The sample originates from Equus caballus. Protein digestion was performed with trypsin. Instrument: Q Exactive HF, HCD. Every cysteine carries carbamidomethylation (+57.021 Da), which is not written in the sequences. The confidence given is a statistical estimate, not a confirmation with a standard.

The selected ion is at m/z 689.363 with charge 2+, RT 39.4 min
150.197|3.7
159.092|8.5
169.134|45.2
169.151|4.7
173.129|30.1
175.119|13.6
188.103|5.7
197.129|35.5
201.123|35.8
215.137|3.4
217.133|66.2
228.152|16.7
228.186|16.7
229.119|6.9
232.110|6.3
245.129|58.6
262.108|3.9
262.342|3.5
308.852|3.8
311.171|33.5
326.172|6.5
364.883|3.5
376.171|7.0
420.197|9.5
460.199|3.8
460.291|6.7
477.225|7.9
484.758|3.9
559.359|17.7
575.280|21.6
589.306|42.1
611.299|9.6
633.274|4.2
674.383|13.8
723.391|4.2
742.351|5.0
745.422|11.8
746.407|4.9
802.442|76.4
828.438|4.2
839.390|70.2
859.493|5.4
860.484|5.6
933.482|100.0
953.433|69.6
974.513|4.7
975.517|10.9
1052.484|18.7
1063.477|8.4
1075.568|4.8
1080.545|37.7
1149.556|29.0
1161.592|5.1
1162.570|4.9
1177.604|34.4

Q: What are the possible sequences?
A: SIPFMGADVSVVR (0.99)

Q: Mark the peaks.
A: 175.119 (y1+ +R), 460.291 (y4+ +SVV), 559.359 (y5+ +V), 674.383 (y6+ +D), 745.422 (y7+ +A), 802.442 (y8+ +G), 933.482 (y9+ +M), 1080.545 (y10+ +F), 1177.604 (y11+ +P), 589.306 (y11++), 201.123 (b2+ +SI), 173.129 (a2+), 376.171 (internal PFM)

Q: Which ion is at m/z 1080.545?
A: The m/z 1080.545 peak is y10+, meaning the last 10 residues (FMGADVSVVR), charge 1+.

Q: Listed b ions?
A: b2.

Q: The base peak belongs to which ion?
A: The ion at m/z 933.482 is y9+, corresponding to the last 9 residues (MGADVSVVR), charge 1+.

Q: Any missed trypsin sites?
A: No, none.